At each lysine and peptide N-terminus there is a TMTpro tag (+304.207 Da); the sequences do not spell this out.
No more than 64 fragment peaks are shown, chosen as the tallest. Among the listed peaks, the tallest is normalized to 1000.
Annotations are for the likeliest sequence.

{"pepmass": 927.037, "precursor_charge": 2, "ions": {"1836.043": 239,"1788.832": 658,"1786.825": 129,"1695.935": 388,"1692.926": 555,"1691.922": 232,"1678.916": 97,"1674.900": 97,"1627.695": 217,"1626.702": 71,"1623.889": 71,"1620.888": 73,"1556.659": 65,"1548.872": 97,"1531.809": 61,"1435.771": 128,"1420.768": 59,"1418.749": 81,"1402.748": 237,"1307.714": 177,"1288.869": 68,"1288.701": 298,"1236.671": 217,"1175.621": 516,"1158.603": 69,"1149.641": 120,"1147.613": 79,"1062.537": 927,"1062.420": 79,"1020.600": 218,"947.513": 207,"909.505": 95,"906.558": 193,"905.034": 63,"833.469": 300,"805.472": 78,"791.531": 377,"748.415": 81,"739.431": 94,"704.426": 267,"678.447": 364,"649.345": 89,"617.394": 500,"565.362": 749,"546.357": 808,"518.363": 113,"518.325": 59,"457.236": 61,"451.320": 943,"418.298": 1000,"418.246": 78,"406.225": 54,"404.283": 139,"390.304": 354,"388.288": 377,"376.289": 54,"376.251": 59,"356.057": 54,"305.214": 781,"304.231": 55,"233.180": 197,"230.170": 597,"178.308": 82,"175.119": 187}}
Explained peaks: 305.21 -> cleaved tag, 390.30 -> a1, 418.30 -> b1, 451.32 -> y1, 518.36 -> a2, 546.36 -> b2, 565.36 -> y2, 617.39 -> b3, 678.45 -> y3, 704.43 -> b4, 791.53 -> y4, 805.47 -> a5, 833.47 -> b5, 906.56 -> y5, 947.51 -> b6, 1020.60 -> y6, 1062.54 -> b7, 1149.64 -> y7, 1158.60 -> b8-NH3, 1175.62 -> b8, 1236.67 -> y8, 1288.70 -> b9, 1307.71 -> y9, 1402.75 -> b10, 1418.75 -> y10-NH3, 1435.77 -> y10
Sequence: LQASENDLLNK
Posterior probability: 99%
Modified residues: only the fixed ones | Formula: C68[13C]14H139N17[15N]4O26 | Intensity explained: 63% | Backbone bonds with an ion: 10 of 10 | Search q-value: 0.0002 | Measured neutral mass: 1852.059 Da | Order not shown by the fragments: none

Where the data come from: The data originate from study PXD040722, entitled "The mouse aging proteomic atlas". The sample derives from Mus musculus. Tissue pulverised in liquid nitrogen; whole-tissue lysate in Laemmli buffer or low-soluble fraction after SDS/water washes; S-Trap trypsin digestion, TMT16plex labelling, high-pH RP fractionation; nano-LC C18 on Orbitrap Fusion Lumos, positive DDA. Sample conditions: strain: C57BL/6J; genotype: wild type; mixed in run: ages 6, 15, 24 and 30 months. The enzyme used for digestion was trypsin. The instrument used was Orbitrap Fusion Lumos.